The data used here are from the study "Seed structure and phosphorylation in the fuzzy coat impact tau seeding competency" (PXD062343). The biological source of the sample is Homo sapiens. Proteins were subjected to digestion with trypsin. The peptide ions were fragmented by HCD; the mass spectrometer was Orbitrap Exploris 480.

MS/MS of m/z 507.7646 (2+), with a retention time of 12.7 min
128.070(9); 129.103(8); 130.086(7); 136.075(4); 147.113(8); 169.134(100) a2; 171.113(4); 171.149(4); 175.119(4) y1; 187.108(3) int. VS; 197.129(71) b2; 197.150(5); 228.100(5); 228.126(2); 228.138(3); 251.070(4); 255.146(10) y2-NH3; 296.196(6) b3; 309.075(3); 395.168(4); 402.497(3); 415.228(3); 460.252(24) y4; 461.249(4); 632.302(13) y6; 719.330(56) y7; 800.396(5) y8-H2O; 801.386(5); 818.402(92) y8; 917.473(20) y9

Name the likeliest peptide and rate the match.
PVVSGDTSPR (very strong, 99%)

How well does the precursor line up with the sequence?
Theory gives m/z 507.7644; the error is then +0.5 ppm.

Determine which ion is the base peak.
Peak m/z 169.134 -> a2: the first 2 residues (PV), charge 1+, minus CO.